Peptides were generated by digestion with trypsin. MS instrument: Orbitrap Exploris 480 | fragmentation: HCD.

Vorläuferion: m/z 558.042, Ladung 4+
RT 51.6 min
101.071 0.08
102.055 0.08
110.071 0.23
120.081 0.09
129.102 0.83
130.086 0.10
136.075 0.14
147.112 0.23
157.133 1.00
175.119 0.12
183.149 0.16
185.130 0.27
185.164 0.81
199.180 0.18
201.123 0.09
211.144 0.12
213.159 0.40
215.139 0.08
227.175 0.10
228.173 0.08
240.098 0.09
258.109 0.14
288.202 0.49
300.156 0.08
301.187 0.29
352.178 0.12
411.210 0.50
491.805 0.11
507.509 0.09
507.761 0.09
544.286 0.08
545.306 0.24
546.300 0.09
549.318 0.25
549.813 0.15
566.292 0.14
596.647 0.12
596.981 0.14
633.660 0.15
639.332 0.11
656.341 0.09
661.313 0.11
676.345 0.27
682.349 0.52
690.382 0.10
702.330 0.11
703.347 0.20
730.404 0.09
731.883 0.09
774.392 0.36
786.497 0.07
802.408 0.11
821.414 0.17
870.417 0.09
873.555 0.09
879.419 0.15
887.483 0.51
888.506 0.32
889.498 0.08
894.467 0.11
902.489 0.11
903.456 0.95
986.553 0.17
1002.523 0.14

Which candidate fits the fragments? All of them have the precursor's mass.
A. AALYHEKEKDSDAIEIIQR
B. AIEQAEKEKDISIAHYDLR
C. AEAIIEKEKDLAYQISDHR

The answer is B. How many b and y ions does each candidate match? 1 for A, 12 for B and 1 for C.

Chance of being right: 0.99
Ion assignments: 101.071: immonium Q, 102.055: immonium E, 110.071: immonium H, 136.075: immonium Y, 157.133: a2, 175.119: y1, 185.130: b2, 288.202: y2, 352.178: y5 2+, 566.292: y4, 596.647: y15 3+, 596.981: y15 3+ isotope, 639.332: y16 3+, 682.349: y17 3+, 703.347: y5, 774.392: y6, 887.483: y7, 894.467: y15 2+
Probable second peptide in the scan: IVTEQPFPGK, charge 2, m/z 558.31; its peaks: 147.112: y1, 213.159: b2, 301.187: y3, 545.306: y5, 802.408: y7, 903.456: y8, 1002.523: y9